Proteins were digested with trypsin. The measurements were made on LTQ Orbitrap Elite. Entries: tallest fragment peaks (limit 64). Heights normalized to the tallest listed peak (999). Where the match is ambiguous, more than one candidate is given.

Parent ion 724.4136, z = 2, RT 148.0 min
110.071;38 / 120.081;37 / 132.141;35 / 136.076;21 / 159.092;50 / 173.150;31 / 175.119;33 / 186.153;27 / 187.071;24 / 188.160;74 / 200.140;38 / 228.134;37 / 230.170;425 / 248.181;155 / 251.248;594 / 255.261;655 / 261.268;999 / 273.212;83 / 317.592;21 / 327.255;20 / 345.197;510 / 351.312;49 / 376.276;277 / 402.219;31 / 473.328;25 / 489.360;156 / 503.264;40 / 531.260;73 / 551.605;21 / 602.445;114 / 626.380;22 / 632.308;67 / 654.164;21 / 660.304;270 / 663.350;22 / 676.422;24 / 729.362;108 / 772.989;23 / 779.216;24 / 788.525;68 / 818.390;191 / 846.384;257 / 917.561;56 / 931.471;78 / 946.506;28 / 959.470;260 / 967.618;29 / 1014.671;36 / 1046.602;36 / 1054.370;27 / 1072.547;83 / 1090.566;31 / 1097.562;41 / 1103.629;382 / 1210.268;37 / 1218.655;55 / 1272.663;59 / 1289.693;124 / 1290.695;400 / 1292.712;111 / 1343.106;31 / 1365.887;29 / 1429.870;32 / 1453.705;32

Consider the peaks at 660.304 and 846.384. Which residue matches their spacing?
With a residue mass of 186.079, tryptophan (W) matches the gap of 186.080.

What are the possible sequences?
  (tmt)-N(deam)GEEWLIK(tmt) 0.99

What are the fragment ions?
| m/z | ion |
|---|---|
| 159.092 | immonium W |
| 230.170 | tag ion |
| 345.197 | b1 |
| 376.276 | y1 |
| 402.219 | b2 |
| 489.360 | y2 |
| 503.264 | a3 |
| 531.260 | b3 |
| 602.445 | y3 |
| 632.308 | a4 |
| 660.304 | b4 |
| 788.525 | y4 |
| 818.390 | a5 |
| 846.384 | b5 |
| 917.561 | y5 |
| 931.471 | a6 |
| 959.470 | b6 |
| 1046.602 | y6 |
| 1072.547 | b7 |
| 1103.629 | y7 |